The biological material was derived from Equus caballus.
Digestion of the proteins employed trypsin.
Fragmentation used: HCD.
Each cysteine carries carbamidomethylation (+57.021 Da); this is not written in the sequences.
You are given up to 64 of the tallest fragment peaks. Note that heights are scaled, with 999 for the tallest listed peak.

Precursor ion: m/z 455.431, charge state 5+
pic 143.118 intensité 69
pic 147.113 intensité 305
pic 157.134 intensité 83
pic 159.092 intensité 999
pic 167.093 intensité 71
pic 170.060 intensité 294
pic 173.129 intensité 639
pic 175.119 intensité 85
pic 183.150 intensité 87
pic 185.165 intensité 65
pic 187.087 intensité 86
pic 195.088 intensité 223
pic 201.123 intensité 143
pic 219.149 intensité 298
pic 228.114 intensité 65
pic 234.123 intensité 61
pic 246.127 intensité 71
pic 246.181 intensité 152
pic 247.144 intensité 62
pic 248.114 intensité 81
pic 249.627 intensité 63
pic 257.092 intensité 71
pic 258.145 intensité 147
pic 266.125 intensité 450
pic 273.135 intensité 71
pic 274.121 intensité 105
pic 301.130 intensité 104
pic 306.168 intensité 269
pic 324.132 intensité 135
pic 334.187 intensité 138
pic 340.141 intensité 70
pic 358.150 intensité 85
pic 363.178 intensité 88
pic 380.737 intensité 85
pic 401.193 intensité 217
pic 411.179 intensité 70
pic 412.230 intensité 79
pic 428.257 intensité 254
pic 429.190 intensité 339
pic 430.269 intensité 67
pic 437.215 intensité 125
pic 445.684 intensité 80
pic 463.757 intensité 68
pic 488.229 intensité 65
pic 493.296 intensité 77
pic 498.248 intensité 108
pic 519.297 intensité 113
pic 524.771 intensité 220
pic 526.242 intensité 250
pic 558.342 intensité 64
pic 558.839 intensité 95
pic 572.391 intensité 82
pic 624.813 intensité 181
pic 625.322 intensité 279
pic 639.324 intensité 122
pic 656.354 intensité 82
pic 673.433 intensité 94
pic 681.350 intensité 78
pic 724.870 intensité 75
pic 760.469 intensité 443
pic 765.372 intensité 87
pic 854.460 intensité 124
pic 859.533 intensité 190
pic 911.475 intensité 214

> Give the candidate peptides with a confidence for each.
AGHYPIWSIAEHGPTHCLVK (confidence 0.99)

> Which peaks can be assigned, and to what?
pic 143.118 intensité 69 unknown
pic 147.113 intensité 305 y1
pic 157.134 intensité 83 unknown
pic 159.092 intensité 999 Imm-W
pic 167.093 intensité 71 unknown
pic 170.060 intensité 294 unknown
pic 173.129 intensité 639 unknown
pic 175.119 intensité 85 unknown
pic 183.150 intensité 87 unknown
pic 185.165 intensité 65 unknown
pic 187.087 intensité 86 unknown
pic 195.088 intensité 223 unknown
pic 201.123 intensité 143 unknown
pic 219.149 intensité 298 unknown
pic 228.114 intensité 65 unknown
pic 234.123 intensité 61 unknown
pic 246.127 intensité 71 unknown
pic 246.181 intensité 152 y2
pic 247.144 intensité 62 unknown
pic 248.114 intensité 81 b3-H2O
pic 249.627 intensité 63 unknown
pic 257.092 intensité 71 unknown
pic 258.145 intensité 147 unknown
pic 266.125 intensité 450 b3
pic 273.135 intensité 71 unknown
pic 274.121 intensité 105 unknown
pic 301.130 intensité 104 unknown
pic 306.168 intensité 269 unknown
pic 324.132 intensité 135 internal-EHG
pic 334.187 intensité 138 unknown
pic 340.141 intensité 70 unknown
pic 358.150 intensité 85 internal-GHY
pic 363.178 intensité 88 unknown
pic 380.737 intensité 85 unknown
pic 401.193 intensité 217 a4
pic 411.179 intensité 70 b4-H2O
pic 412.230 intensité 79 unknown
pic 428.257 intensité 254 unknown
pic 429.190 intensité 339 b4
pic 430.269 intensité 67 unknown
pic 437.215 intensité 125 unknown
pic 445.684 intensité 80 unknown
pic 463.757 intensité 68 unknown
pic 488.229 intensité 65 unknown
pic 493.296 intensité 77 unknown
pic 498.248 intensité 108 a5
pic 519.297 intensité 113 y4
pic 524.771 intensité 220 y9++
pic 526.242 intensité 250 b5
pic 558.342 intensité 64 unknown
pic 558.839 intensité 95 unknown
pic 572.391 intensité 82 unknown
pic 624.813 intensité 181 y11++
pic 625.322 intensité 279 unknown
pic 639.324 intensité 122 b6
pic 656.354 intensité 82 y5
pic 673.433 intensité 94 unknown
pic 681.350 intensité 78 y12++
pic 724.870 intensité 75 y13++
pic 760.469 intensité 443 unknown
pic 765.372 intensité 87 unknown
pic 854.460 intensité 124 y7
pic 859.533 intensité 190 unknown
pic 911.475 intensité 214 y8